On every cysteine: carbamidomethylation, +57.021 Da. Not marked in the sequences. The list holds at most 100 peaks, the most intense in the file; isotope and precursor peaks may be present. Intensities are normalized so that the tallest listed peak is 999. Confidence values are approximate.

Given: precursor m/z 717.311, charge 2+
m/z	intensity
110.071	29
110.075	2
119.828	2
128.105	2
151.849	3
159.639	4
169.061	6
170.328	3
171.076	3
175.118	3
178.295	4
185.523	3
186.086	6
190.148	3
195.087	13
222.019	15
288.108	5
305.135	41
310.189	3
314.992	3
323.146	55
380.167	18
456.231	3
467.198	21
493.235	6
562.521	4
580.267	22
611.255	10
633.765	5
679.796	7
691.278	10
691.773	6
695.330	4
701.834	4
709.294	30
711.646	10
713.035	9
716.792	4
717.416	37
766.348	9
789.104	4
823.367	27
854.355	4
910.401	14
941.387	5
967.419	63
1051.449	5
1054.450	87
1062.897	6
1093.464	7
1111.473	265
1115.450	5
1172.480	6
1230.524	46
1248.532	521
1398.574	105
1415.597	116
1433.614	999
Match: GQHGSGSGWSSSSGR (99%)
Chemical formula: C56H84N22O23 | Calculated mass: 1432.6080 Da | Intensity explained: 85% | Protein match: Hornerin (HRNR, Q86YZ3) | Observed mass: 1432.607 Da | Order not fixed by the main ion series: G1-Q2, S13-G14
Labelled peaks:
1433.614	p+
1248.532	y13+
1111.473	y12+
1054.450	y11+
967.419	y10+
323.146	b3+
1230.524	y13-H2O+
305.135	b3-H2O+
110.071	Imm-H
823.367	y8+
580.267	y6+
467.198	b5+
380.167	b4+
910.401	y9+
195.087	internal HG
611.255	b7+
766.348	y7+
679.796	y14-H2O++
1093.464	y12-H2O+
493.235	y5+
186.086	b2+
169.061	b2-NH3+
1115.450	b12+
941.387	b10+
854.355	b9+
175.118	y1+

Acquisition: The biological source of the sample is Mus musculus. Recorded for this sample: material: CD4+ effector T cells; extract: Strep-Tactin affinity purification of PD-1 complexes. The protein sample was treated with trypsin for digestion. The measurements were made on Orbitrap Fusion Lumos. Note that fragments of known charge are reported as if singly charged.